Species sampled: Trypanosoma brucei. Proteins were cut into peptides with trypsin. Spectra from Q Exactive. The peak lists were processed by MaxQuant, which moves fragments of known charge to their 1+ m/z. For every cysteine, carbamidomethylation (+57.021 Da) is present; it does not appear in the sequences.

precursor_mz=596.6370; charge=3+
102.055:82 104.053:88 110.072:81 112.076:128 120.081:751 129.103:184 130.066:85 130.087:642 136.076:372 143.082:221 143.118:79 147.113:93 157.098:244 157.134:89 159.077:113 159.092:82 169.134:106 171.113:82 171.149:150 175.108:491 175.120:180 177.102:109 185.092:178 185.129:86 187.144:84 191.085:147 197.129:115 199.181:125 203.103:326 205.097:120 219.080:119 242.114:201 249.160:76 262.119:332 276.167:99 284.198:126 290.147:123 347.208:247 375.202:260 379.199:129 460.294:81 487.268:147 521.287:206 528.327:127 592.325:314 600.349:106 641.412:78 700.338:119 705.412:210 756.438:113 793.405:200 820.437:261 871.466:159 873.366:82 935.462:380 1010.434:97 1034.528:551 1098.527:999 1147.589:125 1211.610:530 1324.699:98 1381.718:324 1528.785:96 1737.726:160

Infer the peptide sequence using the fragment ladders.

The precursor's neutral mass is 1786.889 Da, given m/z 596.6370 and charge 3+.

Stepping through the y ions from the C-terminus, beginning from water plus a proton (19.018):
y1 175.120: +156.102 = R
y? 521.287: +346.167 = an unassigned stretch
y? 592.325: +71.038 = A
y? 705.412: +113.087 = L/I
y? 820.437: +115.025 = D
y? 935.462: +115.025 = D
y? 1098.527: +163.065 = Y
y? 1211.610: +113.083 = L/I
y? 1324.699: +113.089 = L/I
y? 1381.718: +57.019 = G
y? 1528.785: +147.067 = F
Beyond the last y ion, up to the whole peptide (MH+): 259.11 = possibly C(+57.02) + V, or M + Q

That gives [259.11]FGLLYDDLA[346.167]R; these steps do not settle the rest. Mass does not tell L from I, so L stands for either.

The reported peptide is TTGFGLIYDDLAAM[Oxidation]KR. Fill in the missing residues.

259.11 Da is TTG, whose residues add up to 259.117.
346.167 Da is AM[Oxidation]K, whose residues add up to 346.167.
The whole peptide comes to 1786.892 Da, against 1786.889 measured.

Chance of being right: 0.99
Peak annotations:
ion	m/z
y9	1098.53
imm(F)	120.08
y9-64	1034.53
y10	1211.61
a2	175.11
y8	935.46
imm(Y)	136.08
int. GFG	262.12
b2	203.10
y12	1381.72
y5	592.33
y7	820.44
int. GFGL	375.20
int. AA	143.08
y6	705.41
y4	521.29
b3-18	242.11
y14^2	793.41
y1	175.12
b2-18	185.09
y8-64	871.47
int. AM[Oxidation]-28	191.09
y5-64	528.33
int. GLI	284.20
int. GF	205.10
int. AM[Oxidation]	219.08
y7-64	756.44
int. TG	159.08
int. GF-28	177.10
y11	1324.70
y13	1528.79
int. LA-28	157.13
imm(M)	104.05
int. LA	185.13
int. GL	171.11
int. GL-28	143.12
y6-64	641.41